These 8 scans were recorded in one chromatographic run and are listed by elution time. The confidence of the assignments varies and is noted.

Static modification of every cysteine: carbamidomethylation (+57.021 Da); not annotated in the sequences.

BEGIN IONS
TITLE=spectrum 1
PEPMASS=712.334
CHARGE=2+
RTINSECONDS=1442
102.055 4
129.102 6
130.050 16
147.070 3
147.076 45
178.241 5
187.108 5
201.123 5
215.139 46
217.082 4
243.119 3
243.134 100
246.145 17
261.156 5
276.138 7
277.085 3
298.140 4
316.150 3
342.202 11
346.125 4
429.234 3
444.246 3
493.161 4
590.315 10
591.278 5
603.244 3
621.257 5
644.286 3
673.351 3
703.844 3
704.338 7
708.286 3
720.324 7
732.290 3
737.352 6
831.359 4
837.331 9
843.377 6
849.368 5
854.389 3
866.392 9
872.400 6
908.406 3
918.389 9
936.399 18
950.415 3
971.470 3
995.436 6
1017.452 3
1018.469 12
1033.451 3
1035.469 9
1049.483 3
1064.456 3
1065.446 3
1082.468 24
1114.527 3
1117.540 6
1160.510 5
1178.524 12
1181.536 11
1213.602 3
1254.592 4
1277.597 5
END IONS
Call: IEVSEEM(+15.99)KSEVQ (confidence 99%)
Theoretical neutral mass: 1422.6548 Da; Cleavages seen: 9 of 11; Measured neutral mass: 1422.653 Da
Fragment matches: imm E 102.055; y1-NH3 130.050; y1 147.076; int(VS) 187.108; a2 215.139; int(SE) 217.082; b2 243.134; y2 246.145; int(M(+15.99)K) 276.138; int(EM(+15.99)) 277.085; int(EVS-H2O) 298.140; int(EVS) 316.150; b3 342.202; int(SEE) 346.125; b4 429.234; int(KSEV) 444.246; int(SEEM(+15.99)) 493.161; y5 590.315; y6-CH4SO 673.351; y6-NH3 720.324; y6 737.352; y7-NH3 849.368; y7 866.392; y8 995.436; y9-CH4SO 1018.469; b9 1049.483; y9-H2O 1064.456; y9-NH3 1065.446; y9 1082.468; b10-CH4SO 1114.527; y10-CH4SO 1117.540; b10-H2O 1160.510; b10 1178.524; y10 1181.536; b11-CH4SO 1213.602; b11 1277.597

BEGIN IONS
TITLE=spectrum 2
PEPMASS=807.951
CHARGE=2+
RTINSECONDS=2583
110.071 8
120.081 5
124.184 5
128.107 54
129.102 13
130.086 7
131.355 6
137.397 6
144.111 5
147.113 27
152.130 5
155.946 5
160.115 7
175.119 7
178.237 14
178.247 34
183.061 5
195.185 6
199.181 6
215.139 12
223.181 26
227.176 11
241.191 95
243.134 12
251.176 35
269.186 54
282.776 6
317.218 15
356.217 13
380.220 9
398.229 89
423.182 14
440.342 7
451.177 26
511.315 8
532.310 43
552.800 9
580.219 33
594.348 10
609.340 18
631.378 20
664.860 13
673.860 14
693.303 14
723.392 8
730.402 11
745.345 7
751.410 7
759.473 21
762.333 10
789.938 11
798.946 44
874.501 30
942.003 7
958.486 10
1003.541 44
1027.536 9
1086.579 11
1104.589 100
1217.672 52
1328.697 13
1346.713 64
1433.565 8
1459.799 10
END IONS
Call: (+42.01)-LLELTEDKVSQGIK (confidence 65%)
Measured neutral mass: 1613.887 Da
Fragment matches: a1 128.107; y1-H2O 129.102; y1-NH3 130.086; y1 147.113; int(LT) 215.139; a2 241.191; int(LE) 243.134; b2-H2O 251.176; b2 269.186; y3 317.218; int(LEL) 356.217; b3-H2O 380.220; b3 398.229; b4 511.315; y5 532.310; y10++ 552.800; b5-H2O 594.348; y11++ 609.340; y6 631.378; y12-H2O++ 664.860; y12++ 673.860; b6-H2O 723.392; y13++ 730.402; y7 759.473; precursor-H2O++ 798.946; y8 874.501; y9 1003.541; y10-H2O 1086.579; y10 1104.589; y11 1217.672; y12-H2O 1328.697; y12 1346.713; y13 1459.799

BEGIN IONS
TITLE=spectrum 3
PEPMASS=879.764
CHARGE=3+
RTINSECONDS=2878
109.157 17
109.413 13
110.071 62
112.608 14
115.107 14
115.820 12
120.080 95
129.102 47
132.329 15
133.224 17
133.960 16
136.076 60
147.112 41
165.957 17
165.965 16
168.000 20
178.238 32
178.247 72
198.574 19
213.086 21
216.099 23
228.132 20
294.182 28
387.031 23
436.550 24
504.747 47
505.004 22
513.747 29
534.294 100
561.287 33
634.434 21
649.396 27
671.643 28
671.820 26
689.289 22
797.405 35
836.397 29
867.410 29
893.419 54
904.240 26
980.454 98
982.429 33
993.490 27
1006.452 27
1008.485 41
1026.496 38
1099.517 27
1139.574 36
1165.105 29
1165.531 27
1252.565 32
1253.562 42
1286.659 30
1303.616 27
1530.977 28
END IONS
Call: VM(+15.99)HELGIETLFVSNASGGMNPE(+14.02)FK (confidence 35%)
Measured neutral mass: 2636.270 Da
Fragment matches: imm H 110.071; imm F 120.080; y1-H2O 129.102; y1 147.112; int(ASG) 216.099; y2 294.182; b9-H2O++ 504.747; b9++ 513.747; y4 534.294; b10-H2O++ 561.287; y7 836.397; y8 893.419; y9 980.454; b9-H2O 1008.485; b9 1026.496; b10 1139.574; y11 1165.531; y12 1252.565; y12 M+1 1253.562; b11 1286.659

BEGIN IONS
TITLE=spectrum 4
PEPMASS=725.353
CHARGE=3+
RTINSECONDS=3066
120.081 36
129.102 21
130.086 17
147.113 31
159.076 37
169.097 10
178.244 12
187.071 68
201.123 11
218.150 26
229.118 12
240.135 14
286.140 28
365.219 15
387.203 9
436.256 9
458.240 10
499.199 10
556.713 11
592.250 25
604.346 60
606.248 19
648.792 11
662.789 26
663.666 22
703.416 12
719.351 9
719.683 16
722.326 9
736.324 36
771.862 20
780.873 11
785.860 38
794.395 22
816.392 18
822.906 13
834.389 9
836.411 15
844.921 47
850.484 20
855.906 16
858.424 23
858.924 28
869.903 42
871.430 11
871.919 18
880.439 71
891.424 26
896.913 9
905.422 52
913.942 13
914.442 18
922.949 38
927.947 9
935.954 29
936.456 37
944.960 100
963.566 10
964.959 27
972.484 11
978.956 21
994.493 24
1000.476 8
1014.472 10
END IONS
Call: unknown
Measured neutral mass: 2173.037 Da

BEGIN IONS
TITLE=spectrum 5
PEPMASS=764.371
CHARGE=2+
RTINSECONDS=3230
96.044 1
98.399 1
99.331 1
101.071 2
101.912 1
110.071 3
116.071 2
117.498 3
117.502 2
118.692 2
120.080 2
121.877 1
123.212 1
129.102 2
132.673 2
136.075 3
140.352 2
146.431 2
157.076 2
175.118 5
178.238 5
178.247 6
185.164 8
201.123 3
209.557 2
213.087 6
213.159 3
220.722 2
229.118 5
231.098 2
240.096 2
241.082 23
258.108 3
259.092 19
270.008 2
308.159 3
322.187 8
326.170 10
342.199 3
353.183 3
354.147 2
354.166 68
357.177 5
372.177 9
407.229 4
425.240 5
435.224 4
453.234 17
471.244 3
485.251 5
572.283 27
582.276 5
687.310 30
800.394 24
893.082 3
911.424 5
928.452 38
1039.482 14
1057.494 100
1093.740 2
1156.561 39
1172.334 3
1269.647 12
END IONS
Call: (+42.01)-TDLVEQIDSYFR (confidence 50%)
Measured neutral mass: 1526.727 Da
Fragment matches: imm Q 101.071; a1 116.071; imm F 120.080; imm Y 136.075; y1 175.118; int(LV-CO) 185.164; int(DL-CO) 201.123; int(LV) 213.159; int(DL) 229.118; a2 231.098; int(EQ-H2O) 240.096; b2-H2O 241.082; int(EQ) 258.108; b2 259.092; y2 322.187; b3-H2O 354.166; int(VEQ) 357.177; b3 372.177; b4-H2O 453.234; b4 471.244; y3 485.251; y4 572.283; b5-H2O 582.276; y5 687.310; y6 800.394; y7-NH3 911.424; y7 928.452; y8-H2O 1039.482; y8 1057.494; y9 1156.561; y10 1269.647

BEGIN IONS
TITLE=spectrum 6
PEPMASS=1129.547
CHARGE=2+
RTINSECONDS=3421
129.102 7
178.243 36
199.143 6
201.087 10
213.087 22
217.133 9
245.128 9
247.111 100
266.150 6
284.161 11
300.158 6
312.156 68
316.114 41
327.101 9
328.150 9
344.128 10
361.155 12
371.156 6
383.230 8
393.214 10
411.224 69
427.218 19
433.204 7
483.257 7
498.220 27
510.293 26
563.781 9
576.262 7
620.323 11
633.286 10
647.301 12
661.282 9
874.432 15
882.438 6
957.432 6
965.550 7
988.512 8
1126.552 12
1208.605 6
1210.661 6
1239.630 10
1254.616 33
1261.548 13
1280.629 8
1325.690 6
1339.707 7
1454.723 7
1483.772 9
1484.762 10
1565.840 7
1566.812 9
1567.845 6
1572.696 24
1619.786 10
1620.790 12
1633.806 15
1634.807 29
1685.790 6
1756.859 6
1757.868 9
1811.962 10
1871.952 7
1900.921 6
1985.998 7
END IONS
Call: AEDMPFLEDGRPVDLVLNPM (confidence 99%)
Theoretical neutral mass: 2257.0759 Da; Cleavages seen: 12 of 19; Protein match: DNA-directed RNA polymerase subunit beta (rpoB, A0A2D3LHQ5); Location: 1065-1084; Species: Prevotella intermedia; Measured neutral mass: 2257.079 Da
Fragment matches: b2 201.087; y2 247.111; int(PVD) 312.156; b3 316.114; y3-NH3 344.128; y3 361.155; y11 1210.661; b11 1261.548; y12 1325.690; y13 1454.723; y14 1567.845; b14 1572.696; b15 1685.790; y16 1811.962

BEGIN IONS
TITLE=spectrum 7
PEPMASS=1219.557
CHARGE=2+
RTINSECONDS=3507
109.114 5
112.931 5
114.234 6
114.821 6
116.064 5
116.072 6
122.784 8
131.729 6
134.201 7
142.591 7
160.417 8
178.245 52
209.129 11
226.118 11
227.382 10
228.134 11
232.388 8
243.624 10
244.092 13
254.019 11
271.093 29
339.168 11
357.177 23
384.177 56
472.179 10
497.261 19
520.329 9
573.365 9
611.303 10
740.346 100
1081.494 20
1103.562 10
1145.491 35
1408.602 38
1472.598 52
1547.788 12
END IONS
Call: (+26.02)-EDLLNEIIPDDPNQAYDM(+15.99)YK (confidence 40%)
Measured neutral mass: 2437.099 Da
Fragment matches: int(LN) 228.134; int(NE) 244.092; b2 271.093; int(LNE-H2O) 339.168; int(LNE) 357.177; b3 384.177; b4 497.261; b5 611.303; b6 740.346; y9-CH4SO 1081.494; y9 1145.491; y12-CH4SO 1408.602; y12 1472.598

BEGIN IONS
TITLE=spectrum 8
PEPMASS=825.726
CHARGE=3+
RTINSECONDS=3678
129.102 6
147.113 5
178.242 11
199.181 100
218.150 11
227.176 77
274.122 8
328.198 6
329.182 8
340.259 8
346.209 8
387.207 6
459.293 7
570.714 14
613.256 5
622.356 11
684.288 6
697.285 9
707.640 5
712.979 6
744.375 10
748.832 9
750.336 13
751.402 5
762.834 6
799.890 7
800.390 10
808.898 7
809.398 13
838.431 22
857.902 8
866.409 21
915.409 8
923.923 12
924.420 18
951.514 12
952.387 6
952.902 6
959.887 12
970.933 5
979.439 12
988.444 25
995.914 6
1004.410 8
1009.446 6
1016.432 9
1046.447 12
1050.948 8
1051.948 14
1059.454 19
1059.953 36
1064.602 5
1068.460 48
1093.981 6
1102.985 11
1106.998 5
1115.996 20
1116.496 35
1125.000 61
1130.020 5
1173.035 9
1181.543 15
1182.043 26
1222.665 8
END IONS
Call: ILLCEDDENLGTLLSEYLQAK + a calcium ion in place of two protons (+37.947 Da) (site open) (confidence 90%)
Measured neutral mass: 2474.156 Da
Fragment matches: y1-H2O 129.102; y1 147.113; a2 199.181; y2 218.150; b2 227.176; int(LC) 274.122; y3-H2O 328.198; y3-NH3 329.182; b3 340.259; y3 346.209; int(LLC) 387.207; y4 459.293; y5 622.356; y19+++ 750.336; y6 751.402; y14-H2O++ 799.890; y14-NH3++ 800.390; y14++ 808.898; y14++ M+1 809.398; y7 838.431; y15-NH3++ 857.902; y15++ 866.409; y16-NH3++ 915.409; y16++ 923.923; y16++ M+1 924.420; y8 951.514; y17-H2O++ 979.439; y17++ 988.444; y18-H2O++ 1059.454; y18-NH3++ 1059.953; y9 1064.602; y18++ 1068.460; y19-H2O++ 1115.996; y19-NH3++ 1116.496; y19++ 1125.000; y20-NH3++ 1173.035; y20++ 1181.543; y20++ M+1 1182.043; y11 1222.665

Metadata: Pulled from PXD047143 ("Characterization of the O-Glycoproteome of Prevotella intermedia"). The sample material stems from Prevotella intermedia ATCC 25611 = DSM 20706. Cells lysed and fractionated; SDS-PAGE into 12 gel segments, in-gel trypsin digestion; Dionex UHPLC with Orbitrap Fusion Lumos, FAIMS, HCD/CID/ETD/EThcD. The sample: strain: ATCC 25611. Enzymatic digestion was performed using trypsin. The peptide ions were fragmented by HCD; the mass spectrometer was Orbitrap Fusion Lumos.